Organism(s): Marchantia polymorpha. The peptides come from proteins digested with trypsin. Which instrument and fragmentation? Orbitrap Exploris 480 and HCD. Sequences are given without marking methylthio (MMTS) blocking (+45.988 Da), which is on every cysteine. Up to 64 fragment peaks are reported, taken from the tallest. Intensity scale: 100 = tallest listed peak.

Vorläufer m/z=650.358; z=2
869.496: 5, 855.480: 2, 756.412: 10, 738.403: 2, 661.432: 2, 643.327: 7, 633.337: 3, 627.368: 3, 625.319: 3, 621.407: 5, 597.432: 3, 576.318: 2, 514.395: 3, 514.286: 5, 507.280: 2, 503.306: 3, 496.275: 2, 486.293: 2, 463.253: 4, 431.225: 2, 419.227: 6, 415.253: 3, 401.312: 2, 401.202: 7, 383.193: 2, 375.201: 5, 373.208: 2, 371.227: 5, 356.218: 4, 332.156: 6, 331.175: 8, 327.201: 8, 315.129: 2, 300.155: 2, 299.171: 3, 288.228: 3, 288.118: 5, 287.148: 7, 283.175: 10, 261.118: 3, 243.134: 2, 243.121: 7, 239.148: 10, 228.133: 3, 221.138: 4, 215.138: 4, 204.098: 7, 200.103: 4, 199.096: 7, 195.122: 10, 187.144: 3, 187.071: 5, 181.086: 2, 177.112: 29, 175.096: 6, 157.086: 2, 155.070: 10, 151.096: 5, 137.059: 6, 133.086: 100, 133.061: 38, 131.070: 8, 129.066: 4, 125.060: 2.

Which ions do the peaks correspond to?
| m/z | ion |
|---|---|
| 133.061 | y1 |
| 187.071 | y2-17 |
| 187.144 | a2 |
| 200.103 | int. AGA |
| 204.098 | y2 |
| 215.138 | b2 |
| 228.133 | int. VAG |
| 261.118 | y3 |
| 288.118 | int. TGE |
| 299.171 | int. VAGA |
| 300.155 | int. GEI |
| 315.129 | y4-17 |
| 332.156 | y4 |
| 356.218 | int. EIL |
| 373.208 | a4 |
| 383.193 | b4-18 |
| 401.202 | b4 |
| 431.225 | y5 |
| 486.293 | a5 |
| 496.275 | b5-18 |
| 514.286 | b5 |
| 627.368 | b6 |
| 738.403 | b7-18 |
| 756.412 | b7 |
| 869.496 | b8 |

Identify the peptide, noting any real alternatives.
ITGEILEIVAGAN, 99%

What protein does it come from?
F-ATPase gamma subunit (Mp_5g19870, A0AAF6BK76), residues 369 to 381 (not unique: other genes encoding it, 1).

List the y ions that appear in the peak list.
y1, y2, y3, y4 and y5.